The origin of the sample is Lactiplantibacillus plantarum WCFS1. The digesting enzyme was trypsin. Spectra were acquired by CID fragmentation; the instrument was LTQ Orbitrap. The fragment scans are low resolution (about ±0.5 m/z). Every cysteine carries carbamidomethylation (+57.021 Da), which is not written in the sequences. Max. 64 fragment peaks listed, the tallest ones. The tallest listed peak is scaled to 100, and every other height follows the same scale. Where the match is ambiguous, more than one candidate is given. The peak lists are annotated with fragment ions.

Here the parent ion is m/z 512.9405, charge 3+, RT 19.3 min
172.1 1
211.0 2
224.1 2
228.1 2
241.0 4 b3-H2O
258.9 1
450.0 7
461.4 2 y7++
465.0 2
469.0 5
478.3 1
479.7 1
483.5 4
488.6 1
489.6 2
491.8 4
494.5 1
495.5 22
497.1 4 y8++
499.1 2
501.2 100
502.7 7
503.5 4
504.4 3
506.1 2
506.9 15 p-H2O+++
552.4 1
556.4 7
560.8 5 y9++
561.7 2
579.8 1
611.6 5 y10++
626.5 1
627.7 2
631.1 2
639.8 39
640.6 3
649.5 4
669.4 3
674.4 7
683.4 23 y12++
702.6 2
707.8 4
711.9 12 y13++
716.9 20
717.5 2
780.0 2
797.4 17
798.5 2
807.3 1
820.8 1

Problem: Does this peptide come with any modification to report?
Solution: No, there is none to report.

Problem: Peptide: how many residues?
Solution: Peptide length = 14 residues.

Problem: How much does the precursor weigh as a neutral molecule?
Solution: 1535.800 Da [(m/z − 1.00728) × 3].

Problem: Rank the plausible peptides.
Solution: NGSGTQAYLKEQLK
Confidence: secure, 99%